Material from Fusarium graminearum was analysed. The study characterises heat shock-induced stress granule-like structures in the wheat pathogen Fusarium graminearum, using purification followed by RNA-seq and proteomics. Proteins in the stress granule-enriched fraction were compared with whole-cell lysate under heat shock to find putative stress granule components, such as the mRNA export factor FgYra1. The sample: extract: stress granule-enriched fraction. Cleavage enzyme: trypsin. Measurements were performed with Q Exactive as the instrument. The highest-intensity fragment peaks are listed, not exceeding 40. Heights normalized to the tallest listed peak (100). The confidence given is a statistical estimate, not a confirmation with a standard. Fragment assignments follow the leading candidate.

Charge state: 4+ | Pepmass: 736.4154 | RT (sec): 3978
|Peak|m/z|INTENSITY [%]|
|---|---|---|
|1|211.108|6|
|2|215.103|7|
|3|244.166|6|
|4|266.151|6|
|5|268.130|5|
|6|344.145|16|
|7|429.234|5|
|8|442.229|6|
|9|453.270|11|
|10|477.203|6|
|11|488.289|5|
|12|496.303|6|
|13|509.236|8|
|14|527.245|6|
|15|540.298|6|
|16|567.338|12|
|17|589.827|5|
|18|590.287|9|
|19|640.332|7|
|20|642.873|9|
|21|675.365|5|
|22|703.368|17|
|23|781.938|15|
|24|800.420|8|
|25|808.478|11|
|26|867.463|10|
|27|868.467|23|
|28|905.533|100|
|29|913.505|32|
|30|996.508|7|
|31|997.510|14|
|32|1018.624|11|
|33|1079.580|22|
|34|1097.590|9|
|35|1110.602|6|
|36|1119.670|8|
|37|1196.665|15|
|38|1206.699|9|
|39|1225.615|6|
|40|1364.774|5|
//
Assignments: 453.270 (y9^2), 477.203 (internal-PYTD), 496.303 (y4), 567.338 (y5), 590.287 (b5), 703.368 (b6), 781.938 (y16^2), 800.420 (b7), 808.478 (y8), 905.533 (y9), 913.505 (b8), 1018.624 (y10), 1079.580 (b10-H2O), 1097.590 (b10), 1119.670 (y11), 1196.665 (b11), 1206.699 (y12), 1364.774 (y14)
Sequences that fit:
1) IPYTDLPLPSVIAPTSASTLPGAIAALHR, 99%
Mods: none | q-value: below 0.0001 | Protein match: Deacetylase sirtuin-type domain-containing protein (FUG_LOCUS407406, A0A2H3HLQ2) | Location: 8-36 | Organism: Gibberella zeae | Neutral mass: 2941.632 Da | Order taken from the database: I1-D5, P9-S10, I12-A13, P14-T15, S16-A17, G22-I24, A26-R29